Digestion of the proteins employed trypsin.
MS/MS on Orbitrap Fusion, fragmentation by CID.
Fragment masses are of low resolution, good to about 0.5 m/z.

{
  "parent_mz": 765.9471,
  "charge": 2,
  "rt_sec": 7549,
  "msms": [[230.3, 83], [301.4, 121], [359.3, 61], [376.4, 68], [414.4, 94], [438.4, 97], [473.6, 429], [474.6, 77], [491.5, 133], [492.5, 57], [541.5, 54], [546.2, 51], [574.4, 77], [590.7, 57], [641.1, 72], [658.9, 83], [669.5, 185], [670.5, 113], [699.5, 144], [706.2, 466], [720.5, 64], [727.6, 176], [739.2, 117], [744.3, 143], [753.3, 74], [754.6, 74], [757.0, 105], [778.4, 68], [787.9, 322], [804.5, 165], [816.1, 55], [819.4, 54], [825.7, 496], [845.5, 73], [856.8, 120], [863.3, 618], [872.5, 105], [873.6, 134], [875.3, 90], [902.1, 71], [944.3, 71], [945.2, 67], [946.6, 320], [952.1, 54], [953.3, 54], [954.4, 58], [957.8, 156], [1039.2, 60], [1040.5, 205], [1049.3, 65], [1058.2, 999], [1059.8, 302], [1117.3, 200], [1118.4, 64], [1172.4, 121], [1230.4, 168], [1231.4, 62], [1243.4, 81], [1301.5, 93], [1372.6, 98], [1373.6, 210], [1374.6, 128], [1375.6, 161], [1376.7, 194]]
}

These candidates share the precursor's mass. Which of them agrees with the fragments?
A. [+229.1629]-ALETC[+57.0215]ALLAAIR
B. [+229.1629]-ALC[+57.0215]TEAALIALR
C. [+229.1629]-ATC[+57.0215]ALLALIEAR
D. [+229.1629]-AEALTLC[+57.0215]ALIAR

The peptide is [+229.1629]-ALC[+57.0215]TEAALIALR (B).

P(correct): 99%
Labelled peaks: 359.3: y3+ +ALR; 727.6: y7+; 856.8: y8+ +E; 957.8: y9+ +T; 301.4: b1+ +[+229.1629]-A; 414.4: b2+ +L; 574.4: b3+ +C[+57.0215]; 804.5: b5+ +TE; 875.3: b6+ +A; 946.6: b7+ +A; 1059.8: b8+ +L; 757.0: p-H2O++